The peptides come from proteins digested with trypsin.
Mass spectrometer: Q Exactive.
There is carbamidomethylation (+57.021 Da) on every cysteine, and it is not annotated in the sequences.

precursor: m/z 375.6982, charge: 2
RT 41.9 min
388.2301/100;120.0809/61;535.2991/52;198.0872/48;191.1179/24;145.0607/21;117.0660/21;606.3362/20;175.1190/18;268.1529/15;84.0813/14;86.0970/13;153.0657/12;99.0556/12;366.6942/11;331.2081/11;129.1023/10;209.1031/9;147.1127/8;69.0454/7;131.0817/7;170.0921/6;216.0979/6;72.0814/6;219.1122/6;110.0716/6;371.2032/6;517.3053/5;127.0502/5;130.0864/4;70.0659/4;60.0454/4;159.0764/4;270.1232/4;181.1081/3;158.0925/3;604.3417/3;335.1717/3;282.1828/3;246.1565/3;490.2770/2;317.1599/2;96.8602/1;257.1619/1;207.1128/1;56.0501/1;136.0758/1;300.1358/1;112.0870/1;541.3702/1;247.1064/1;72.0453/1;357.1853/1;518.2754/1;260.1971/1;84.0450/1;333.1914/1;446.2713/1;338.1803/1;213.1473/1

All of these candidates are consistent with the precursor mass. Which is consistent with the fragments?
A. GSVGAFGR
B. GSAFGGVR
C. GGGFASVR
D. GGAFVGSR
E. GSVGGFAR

The answer is B. Matched b and y ions by option: 3 for A, 8 for B, 1 for C, 1 for D and 4 for E.

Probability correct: 98%
Assignments:
  175.1190 y1
  331.2081 y3
  388.2301 y4
  535.2991 y5
  268.1529 y5 2+
  606.3362 y6
  145.0607 b2
  216.0979 b3
  158.0925 y1-NH3
  257.1619 y2-NH3
  371.2032 y4-NH3
  518.2754 y5-NH3
  338.1803 y7-H2O 2+
  127.0502 b2-H2O
  198.0872 b3-H2O
  117.0660 a2
  366.6942 precursor-H2O 2+
  131.0817 int. SA-CO
  159.0764 int. SA
  191.1179 int. AF-CO
  219.1122 int. AF
  60.0454 imm S
  72.0814 imm V
  112.0870 imm R-NH3
  120.0809 imm F